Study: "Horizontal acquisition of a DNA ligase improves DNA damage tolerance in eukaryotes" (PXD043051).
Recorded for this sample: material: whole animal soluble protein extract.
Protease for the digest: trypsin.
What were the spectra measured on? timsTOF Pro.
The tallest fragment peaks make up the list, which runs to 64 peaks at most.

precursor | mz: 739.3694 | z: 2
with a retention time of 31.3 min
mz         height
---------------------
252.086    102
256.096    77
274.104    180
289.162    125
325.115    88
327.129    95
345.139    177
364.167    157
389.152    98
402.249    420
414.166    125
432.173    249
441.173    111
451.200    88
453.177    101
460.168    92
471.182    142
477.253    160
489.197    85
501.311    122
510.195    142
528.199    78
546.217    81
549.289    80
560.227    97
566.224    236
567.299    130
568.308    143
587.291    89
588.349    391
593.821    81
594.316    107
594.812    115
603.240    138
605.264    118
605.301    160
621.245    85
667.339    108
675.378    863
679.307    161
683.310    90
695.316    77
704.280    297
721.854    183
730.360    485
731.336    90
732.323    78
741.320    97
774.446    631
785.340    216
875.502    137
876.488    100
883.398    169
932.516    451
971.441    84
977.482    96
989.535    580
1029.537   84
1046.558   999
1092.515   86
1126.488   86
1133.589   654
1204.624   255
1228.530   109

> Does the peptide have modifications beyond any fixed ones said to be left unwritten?
The answer is no.

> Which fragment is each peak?
m/z 289.162: y2
m/z 402.249: y3
m/z 501.311: y4
m/z 588.349: y5
m/z 675.378: y6
m/z 774.446: y7
m/z 875.502: y8
m/z 932.516: y9
m/z 989.535: y10
m/z 1046.558: y11
m/z 1133.589: y12
m/z 567.299: y12++
m/z 1204.624: y13
m/z 667.339: y14++
m/z 274.104: b3
m/z 345.139: b4
m/z 432.173: b5
m/z 489.197: b6
m/z 546.217: b7
m/z 603.240: b8
m/z 704.280: b9
m/z 1029.537: y11-NH3
m/z 593.821: y13-H2O++
m/z 594.316: y13-NH3++
m/z 256.096: b3-H2O
m/z 327.129: b4-H2O
m/z 414.166: b5-H2O
m/z 471.182: b6-H2O
m/z 528.199: b7-H2O
m/z 785.340: b10-H2O
m/z 730.360: precursor-H2O++

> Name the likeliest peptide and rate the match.
GSEASGGGTVSSVLNR (prob. 0.99)
Likely co-fragmented peptide: C(+57.02)EVNGQILDSC(+57.02)GK/2 at m/z 740.33, with y3 364.167, b3 389.152, y4 451.200, y5 566.224, y6 679.307